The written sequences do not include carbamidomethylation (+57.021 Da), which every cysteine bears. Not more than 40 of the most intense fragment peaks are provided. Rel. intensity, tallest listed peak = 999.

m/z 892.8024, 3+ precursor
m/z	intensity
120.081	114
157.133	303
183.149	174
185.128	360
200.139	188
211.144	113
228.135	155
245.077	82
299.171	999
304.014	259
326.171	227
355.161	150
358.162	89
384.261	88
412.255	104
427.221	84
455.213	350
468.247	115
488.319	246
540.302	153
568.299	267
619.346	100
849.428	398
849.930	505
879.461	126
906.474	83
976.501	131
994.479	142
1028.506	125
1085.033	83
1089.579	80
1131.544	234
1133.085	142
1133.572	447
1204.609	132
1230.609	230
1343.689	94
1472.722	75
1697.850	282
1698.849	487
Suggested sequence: ALNLPLDELPQEIVHDEFDLLSR - 99%
Modifications: none; Molecular formula: C120H190N30O39; Calculated mass: 2675.3806 Da; Error: +1.8 ppm; Backbone bonds with an ion: 10 of 22; Protein's organism: Helicobacter cinaedi; Observed mass: 2675.385 Da; Stretches of unproven order: A1-L2, P5-L9, P10-E12, E17-D19, L20-R23
Assignments: 299.171 [b3]; 849.930 [y14++ M+1]; 1698.849 [y14 M+1]; 849.428 [y14++]; 185.128 [b2]; 455.213 [int PLDE]; 157.133 [a2]; 1697.850 [y14]; 568.299 [int PLDEL]; 488.319 [y4]; 1131.544 [y9]; 1230.609 [y10]; 326.171 [int PLD]; 200.139 [int LN-CO]; 183.149 [int LP-CO]; 228.135 [int LN]; 355.161 [int PQE]; 994.479 [y8]; 879.461 [y7]; 468.247 [int ELPQ]; 120.081 [F immonium]; 211.144 [int LP]; 412.255 [b4]; 1343.689 [y11]; 358.162 [int LDE]; 384.261 [a4]; 245.077 [int DE]

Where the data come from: Taxonomy: Helicobacter cinaedi CCUG 18818 = ATCC BAA-847. Recorded for this sample: strain: ATCC BAA-847. The peptides result from digestion with trypsin. The measurements were made on Q Exactive HF.